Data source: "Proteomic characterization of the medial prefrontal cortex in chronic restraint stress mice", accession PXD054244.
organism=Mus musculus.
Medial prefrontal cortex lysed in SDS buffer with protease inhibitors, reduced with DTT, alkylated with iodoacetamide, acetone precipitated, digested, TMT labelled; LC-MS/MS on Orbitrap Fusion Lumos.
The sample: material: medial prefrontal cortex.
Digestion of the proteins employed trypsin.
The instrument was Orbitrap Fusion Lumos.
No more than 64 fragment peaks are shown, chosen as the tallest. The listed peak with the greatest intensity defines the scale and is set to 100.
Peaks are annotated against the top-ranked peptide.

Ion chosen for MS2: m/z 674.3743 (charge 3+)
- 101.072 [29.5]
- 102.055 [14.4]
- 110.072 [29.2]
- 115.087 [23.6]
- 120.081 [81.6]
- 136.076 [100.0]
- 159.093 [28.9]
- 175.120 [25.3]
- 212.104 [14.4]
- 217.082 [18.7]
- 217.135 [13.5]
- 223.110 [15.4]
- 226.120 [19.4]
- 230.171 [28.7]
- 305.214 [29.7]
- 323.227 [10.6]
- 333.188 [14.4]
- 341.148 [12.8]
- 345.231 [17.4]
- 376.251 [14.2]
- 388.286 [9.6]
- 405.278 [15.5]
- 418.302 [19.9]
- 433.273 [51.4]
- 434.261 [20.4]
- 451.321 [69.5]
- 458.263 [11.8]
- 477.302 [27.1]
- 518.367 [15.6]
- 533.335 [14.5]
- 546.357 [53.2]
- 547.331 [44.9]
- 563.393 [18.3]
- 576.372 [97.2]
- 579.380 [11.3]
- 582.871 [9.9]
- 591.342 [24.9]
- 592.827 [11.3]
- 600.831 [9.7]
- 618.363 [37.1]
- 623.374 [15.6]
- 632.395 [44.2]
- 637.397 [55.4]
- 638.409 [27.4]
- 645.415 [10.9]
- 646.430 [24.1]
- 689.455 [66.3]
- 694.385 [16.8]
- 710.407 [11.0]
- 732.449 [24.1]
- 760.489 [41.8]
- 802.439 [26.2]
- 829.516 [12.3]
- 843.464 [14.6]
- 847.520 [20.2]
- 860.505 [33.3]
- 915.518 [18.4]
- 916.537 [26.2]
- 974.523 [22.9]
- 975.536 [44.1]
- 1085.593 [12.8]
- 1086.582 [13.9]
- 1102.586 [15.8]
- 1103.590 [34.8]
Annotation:
* 136.076 = immonium Y
* 159.093 = immonium W
* 305.214 = cleaved tag
* 376.251 = b1+
* 451.321 = y1+
* 477.302 = b2+
* 576.372 = b3+
* 637.397 = y2+
* 689.455 = b4+
* 760.489 = b5+
* 829.516 = b6-H2O+
* 847.520 = b6+
* 916.537 = b7-H2O+
Putative peptide: (tmtpro)-ATVLASSYDTAWK(tmtpro)
Posterior probability: 90%
PTMs: a TMTpro tag on the N-terminus and a TMTpro tag on K13
Mass error: -5.7 ppm
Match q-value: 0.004
Species: Mus musculus
Residues the ladder does not order: S7-A11